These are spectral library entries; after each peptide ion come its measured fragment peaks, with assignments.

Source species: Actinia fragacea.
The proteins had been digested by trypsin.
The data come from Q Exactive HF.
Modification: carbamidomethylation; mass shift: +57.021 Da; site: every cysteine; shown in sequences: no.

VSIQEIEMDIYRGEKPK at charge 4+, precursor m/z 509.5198
	101.071[186] (immonium Q)
	101.107[62] (immonium K)
	102.055[583] (immonium E)
	104.053[268] (immonium M)
	110.071[204]
	120.081[393]
	124.039[261]
	129.102[761] (y1-H2O+)
	130.050[72]
	130.086[121] (y1-NH3+)
	131.117[64]
	136.075[366] (immonium Y)
	141.065[93]
	147.112[312] (y1+)
	159.091[139]
	159.112[115] (a2+)
	167.081[97]
	169.133[109]
	173.128[330]
	175.119[131]
	183.112[76]
	183.149[63]
	185.091[72]
	185.165[64]
	187.107[175] (b2+)
	188.037[147]
	197.128[272]
	199.180[166]
	201.123[907]
	204.134[110]
	205.064[168]
	210.214[156]
	215.139[117]
	217.081[62]
	226.154[336] (y2-H2O+)
	227.175[72]
	229.118[159]
	233.095[70]
	240.098[69]
	241.081[128]
	242.149[264] (y4-H2O++)
	243.133[123]
	244.165[999] (y2+)
	258.108[280]
	282.180[189] (b3-H2O+)
	284.138[67]
	312.688[58]
	317.217[76]
	326.170[225]
	329.181[120] (int SIQ)
	354.163[67]
	357.175[69]
	358.106[74]
	367.196[136]
	371.192[142] (int IQE)
	372.259[97] (y3+)
	388.196[64]
	397.204[976]
	428.248[186] (b4+)
	439.247[132] (y7++)
	440.213[58]
	458.222[154] (int SIQE)
	486.783[65] (y8-H2O++)
	495.788[287] (y8++)
	501.290[127]
	536.316[84]
	539.282[163] (b5-H2O+)
	544.795[62]
	553.305[504] (y9++)
	557.291[291] (b5+)
	573.289[58]
	573.333[78]
	609.816[73] (y10-H2O++)
	618.821[598] (y10++)
	634.333[107]
	658.375[67]
	665.356[73]
	665.832[63]
	674.338[371] (y11-H2O++)
	683.342[851] (y11++)
	696.343[202]
	723.372[109]
	739.882[116] (y12++)
	747.411[127]
	778.443[153]
	788.366[129]
	789.371[268]
	793.395[432]
	795.401[62] (y13-H2O++)
	804.403[78] (y13++)
	813.427[204]
	859.923[68] (y14-NH3++)
	862.437[155]
	877.486[112] (y7+)
	882.425[81]
	993.481[202]
	1011.449[63]
	1026.552[68]
	1104.509[97]
	1122.519[295]
Probability: 0.99

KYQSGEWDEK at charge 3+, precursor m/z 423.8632
	101.071[90] (immonium Q)
	102.055[456] (immonium E)
	110.071[149]
	120.081[109]
	126.055[51]
	127.050[62]
	127.086[90]
	129.066[66]
	129.102[919] (y1-H2O+)
	130.050[131]
	130.065[134]
	130.086[236] (y1-NH3+)
	132.081[72]
	136.075[636] (immonium Y)
	141.102[157]
	145.060[94]
	147.076[105]
	147.112[432] (y1+)
	157.060[100]
	159.076[70]
	159.091[433] (immonium W)
	169.097[161]
	170.044[68]
	170.059[103]
	171.076[55]
	173.128[108]
	175.071[76]
	175.119[157]
	181.060[70]
	185.164[99]
	186.123[999]
	187.071[145]
	187.143[82]
	189.086[86]
	193.096[64]
	195.112[92]
	197.103[70]
	201.123[111]
	202.082[153]
	204.134[87]
	211.425[60]
	212.138[87]
	213.159[82]
	214.118[241]
	214.129[103]
	215.138[56]
	216.097[58]
	217.081[106]
	232.140[85]
	236.613[71]
	240.134[215]
	245.126[110] (b4-H2O++)
	256.128[52]
	258.144[466] (y2-H2O+)
	262.150[293]
	265.154[62]
	274.102[60] (int SGE)
	276.155[462] (y2+)
	280.621[177] (y4-NH3++)
	285.086[69]
	291.165[335]
	302.113[72]
	310.197[61]
	345.224[90]
	348.187[72]
	370.207[59]
	377.176[203]
	388.218[63]
	391.181[349] (y3+)
	396.270[771]
	402.196[92]
	402.215[51] (b3-H2O+)
	406.212[66]
	420.208[184]
	447.255[112]
	463.736[61]
	474.284[73]
	476.269[93]
	482.282[108]
	489.244[113] (b4-H2O+)
	519.277[304]
	546.265[75] (b5-H2O+)
	546.322[53]
	547.307[95]
	564.275[127] (b5+)
	567.256[54]
	577.260[463] (y4+)
	581.349[72]
	597.260[113]
	629.372[65]
	632.360[461]
	646.377[69]
	647.371[147]
	688.289[122] (y5-H2O+)
	693.319[54] (b6+)
	706.301[88] (y5+)
	710.396[81]
	734.403[177]
	741.408[53]
	763.322[58] (y6+)
Probability: 0.99